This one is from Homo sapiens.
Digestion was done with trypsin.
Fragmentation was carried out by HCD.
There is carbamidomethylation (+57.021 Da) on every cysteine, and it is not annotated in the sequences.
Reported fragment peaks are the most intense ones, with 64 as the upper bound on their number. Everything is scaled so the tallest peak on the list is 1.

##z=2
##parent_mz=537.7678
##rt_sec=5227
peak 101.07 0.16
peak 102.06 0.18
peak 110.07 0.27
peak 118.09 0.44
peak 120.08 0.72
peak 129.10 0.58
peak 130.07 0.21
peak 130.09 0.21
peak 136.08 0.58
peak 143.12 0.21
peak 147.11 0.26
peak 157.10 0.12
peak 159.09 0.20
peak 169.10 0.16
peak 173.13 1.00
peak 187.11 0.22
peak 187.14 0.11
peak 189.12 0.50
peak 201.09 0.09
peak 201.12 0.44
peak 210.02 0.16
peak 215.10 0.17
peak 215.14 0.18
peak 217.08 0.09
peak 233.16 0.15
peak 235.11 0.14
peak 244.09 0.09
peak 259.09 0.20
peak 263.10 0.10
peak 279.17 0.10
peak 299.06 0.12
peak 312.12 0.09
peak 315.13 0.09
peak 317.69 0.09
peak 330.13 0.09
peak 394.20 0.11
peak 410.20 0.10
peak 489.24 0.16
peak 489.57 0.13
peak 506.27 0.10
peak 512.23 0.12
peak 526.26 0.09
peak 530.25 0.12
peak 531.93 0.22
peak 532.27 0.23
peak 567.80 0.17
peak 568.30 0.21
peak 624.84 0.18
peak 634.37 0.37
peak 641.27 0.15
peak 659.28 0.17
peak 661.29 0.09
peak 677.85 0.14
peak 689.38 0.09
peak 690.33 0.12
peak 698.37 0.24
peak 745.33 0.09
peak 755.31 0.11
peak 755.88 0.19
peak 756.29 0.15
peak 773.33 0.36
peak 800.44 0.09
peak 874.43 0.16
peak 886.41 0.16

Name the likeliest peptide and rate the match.
TVEEAENIAV (prob. 99%)

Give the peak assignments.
{"immonium E": 102.06, "y1": 118.09, "a2": 173.13, "y2": 189.12, "b2": 201.12, "internal EEA-H2O": 312.12, "internal AEN": 315.13, "internal EEA": 330.13, "b5-H2O": 512.23, "b5": 530.25, "b6-H2O": 641.27, "b6": 659.28, "a7": 745.33, "b7-H2O": 755.31, "b7-NH3": 756.29, "b7": 773.33, "y8": 874.43, "b8": 886.41}

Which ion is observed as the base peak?
The peak at m/z 173.13 is assigned to a2, which represents the first 2 residues (TV), charge 1+, minus CO.